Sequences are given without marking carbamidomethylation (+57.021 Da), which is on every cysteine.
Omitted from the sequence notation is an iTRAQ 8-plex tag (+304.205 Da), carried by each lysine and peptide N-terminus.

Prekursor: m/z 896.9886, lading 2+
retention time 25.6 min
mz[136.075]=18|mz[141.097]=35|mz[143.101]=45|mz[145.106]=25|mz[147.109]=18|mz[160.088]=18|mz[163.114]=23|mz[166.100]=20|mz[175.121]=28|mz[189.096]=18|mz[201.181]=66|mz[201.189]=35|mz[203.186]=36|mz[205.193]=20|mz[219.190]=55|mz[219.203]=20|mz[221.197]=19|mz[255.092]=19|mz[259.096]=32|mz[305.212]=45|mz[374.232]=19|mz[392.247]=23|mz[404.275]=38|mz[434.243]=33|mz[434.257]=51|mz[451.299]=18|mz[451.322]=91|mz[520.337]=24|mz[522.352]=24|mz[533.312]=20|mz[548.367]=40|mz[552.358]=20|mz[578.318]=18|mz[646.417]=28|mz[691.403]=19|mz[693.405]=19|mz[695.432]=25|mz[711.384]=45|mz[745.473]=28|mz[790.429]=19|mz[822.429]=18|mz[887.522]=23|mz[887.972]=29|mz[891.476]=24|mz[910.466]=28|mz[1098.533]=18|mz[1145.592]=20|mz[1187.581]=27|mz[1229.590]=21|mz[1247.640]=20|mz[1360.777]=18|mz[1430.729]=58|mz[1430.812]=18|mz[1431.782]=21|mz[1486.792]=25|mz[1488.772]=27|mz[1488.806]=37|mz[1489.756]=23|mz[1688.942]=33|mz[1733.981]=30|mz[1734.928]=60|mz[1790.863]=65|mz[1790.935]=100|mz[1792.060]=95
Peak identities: {"451.322": "y1", "695.432": "y3", "392.247": "b1", "578.318": "b3", "691.403": "b4", "1098.533": "b7", "1229.590": "b8", "887.972": "prec-H2O^2", "136.075": "Y immonium"}
Candidates: {"SADLYEDMIK": "90%"}
Mods: only the fixed ones
Molecular formula: C65[13C]14H129N17[15N]2O25S
Calculated mass: 1791.9538 Da
Error: +4.9 ppm
Intensity explained: 13%
Neutral mass: 1791.963 Da

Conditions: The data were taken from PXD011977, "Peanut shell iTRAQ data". The sample material stems from Arachis hypogaea. The enzyme used for digestion was trypsin. MS/MS acquired on TripleTOF 5600.